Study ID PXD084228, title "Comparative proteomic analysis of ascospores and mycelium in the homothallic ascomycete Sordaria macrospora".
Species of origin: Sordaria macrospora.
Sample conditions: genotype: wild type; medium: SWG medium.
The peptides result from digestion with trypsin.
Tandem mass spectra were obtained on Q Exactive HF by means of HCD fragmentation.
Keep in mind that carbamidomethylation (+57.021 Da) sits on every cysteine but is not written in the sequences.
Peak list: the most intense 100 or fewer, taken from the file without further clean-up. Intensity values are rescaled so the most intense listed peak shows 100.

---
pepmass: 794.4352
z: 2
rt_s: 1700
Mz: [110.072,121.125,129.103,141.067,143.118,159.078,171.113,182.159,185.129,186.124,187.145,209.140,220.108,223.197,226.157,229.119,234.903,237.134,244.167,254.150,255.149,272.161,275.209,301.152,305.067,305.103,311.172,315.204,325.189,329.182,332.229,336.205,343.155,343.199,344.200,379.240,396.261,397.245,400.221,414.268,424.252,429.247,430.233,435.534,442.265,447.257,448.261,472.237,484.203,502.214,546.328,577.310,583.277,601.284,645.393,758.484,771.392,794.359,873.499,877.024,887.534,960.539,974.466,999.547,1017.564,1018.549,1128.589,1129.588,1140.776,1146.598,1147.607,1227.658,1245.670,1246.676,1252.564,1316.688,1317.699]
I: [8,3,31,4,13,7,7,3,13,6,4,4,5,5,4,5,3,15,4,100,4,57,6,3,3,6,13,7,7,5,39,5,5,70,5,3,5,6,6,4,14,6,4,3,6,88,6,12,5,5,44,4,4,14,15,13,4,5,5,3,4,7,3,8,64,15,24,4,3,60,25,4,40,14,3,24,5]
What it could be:
#1 GTIAVEGSDLVVN[Deamidated]GKK, probability 99%
Monoisotopic mass: 1586.8516 Da
Intensity explained: 81%
Backbone bonds with an ion: 13 of 15
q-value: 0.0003
Organism: Sordaria macrospora
Neutral mass: 1586.856 Da
Annotation:
y1-H2O	129.10
b2-H2O	141.07
int AV-CO	143.12
b2	159.08
int AV	171.11
int IA	185.13
int GK	186.12
int VE	229.12
a3	244.17
b3-H2O	254.15
b3	272.16
y2	275.21
int N[Deamidated]GK	301.15
y3-NH3	315.20
b4-H2O	325.19
y3	332.23
b4	343.20
b4 13C	344.20
int VN[Deamidated]GK	400.22
b5-H2O	424.25
y4-H2O	429.25
y4-NH3	430.23
b5	442.27
y4	447.26
y4 13C	448.26
y5	546.33
y6	645.39
y7	758.48
y8	873.50
y9	960.54
y10-H2O	999.55
y10	1017.56
y11-H2O	1128.59
y11-H2O 13C	1129.59
y11	1146.60
y11 13C	1147.61
y12-H2O	1227.66
y12	1245.67
y12 13C	1246.68
y13	1316.69
y13 13C	1317.70